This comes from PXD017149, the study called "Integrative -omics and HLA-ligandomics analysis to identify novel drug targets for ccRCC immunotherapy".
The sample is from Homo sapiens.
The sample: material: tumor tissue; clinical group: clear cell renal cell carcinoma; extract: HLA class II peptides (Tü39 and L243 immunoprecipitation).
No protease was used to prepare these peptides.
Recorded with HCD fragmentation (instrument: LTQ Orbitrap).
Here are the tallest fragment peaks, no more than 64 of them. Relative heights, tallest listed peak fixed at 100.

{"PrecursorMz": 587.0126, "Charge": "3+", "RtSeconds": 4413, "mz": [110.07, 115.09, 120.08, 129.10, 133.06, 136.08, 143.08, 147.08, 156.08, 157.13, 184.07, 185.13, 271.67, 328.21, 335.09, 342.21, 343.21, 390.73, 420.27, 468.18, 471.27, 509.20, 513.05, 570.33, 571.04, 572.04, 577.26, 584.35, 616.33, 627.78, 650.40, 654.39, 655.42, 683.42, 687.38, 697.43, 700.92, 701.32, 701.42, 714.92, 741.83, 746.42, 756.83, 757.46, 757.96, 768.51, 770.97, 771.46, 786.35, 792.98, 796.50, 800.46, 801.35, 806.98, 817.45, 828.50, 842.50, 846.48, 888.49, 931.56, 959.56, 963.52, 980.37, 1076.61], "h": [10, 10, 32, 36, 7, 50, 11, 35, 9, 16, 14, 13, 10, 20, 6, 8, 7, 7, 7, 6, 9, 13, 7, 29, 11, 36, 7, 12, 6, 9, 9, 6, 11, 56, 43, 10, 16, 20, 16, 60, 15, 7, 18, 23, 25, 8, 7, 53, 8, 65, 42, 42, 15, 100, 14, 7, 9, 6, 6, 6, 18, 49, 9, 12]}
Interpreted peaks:
| m/z | ion |
|---|---|
| 147.08 | y2 |
| 616.33 | y6 |
| 687.38 | y7 |
| 800.46 | y8 |
| 963.52 | y9 |
| 1076.61 | y10 |
| 343.21 | b3 |
| 471.27 | b4 |
| 570.33 | b5 |
| 683.42 | b6 |
| 342.21 | b6^2 |
| 796.50 | b7 |
| 959.56 | b8 |
| 650.40 | b11^2 |
| 714.92 | b12^2 |
| 771.46 | b13^2 |
| 806.98 | b14^2 |
| 842.50 | b15^2 |
| 655.42 | a6 |
| 768.51 | a7 |
| 115.09 | int. AA-28 |
| 143.08 | int. AA |
| 157.13 | int. LA-28 |
| 185.13 | int. LA |
| 136.08 | imm. Y |
ID: VSRQVLIYLARELAAG
Match confidence: 0.99
Mods: none
Intensity explained: 56%
Bonds covered: 13 of 15
Source protein: Carboxypeptidase D (CPD, O75976)